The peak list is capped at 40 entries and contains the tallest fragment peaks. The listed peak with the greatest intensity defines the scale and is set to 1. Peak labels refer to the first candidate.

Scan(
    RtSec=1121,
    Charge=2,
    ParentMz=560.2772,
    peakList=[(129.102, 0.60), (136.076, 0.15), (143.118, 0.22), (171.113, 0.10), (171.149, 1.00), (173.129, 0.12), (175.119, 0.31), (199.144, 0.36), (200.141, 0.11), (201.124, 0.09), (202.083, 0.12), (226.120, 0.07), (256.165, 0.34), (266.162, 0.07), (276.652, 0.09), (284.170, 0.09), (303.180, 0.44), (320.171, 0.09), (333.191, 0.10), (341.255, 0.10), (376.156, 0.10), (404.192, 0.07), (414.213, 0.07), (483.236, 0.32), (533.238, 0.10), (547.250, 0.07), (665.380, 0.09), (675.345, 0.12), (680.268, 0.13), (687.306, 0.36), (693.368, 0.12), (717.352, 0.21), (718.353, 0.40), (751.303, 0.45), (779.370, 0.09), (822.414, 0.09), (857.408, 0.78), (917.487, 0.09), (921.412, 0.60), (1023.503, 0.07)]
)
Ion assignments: {"y1": 175.12, "y3": 404.19, "y4": 533.24, "y5": 680.27, "y6": 751.30, "y6(2+)": 376.16, "y8": 921.41, "b2": 199.14, "b3": 256.17, "y6-64": 687.31, "y8-64": 857.41, "a2": 171.15}
Ranked matches:
1. VVGIAM[Oxidation]ENDR: 99%
Chemical formula: C45H78N14O17S
Bonds covered: 7 of 9
Measured neutral mass: 1118.540 Da

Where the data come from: The digest was prepared with trypsin. The experiment used Q Exactive HF as its mass spectrometer.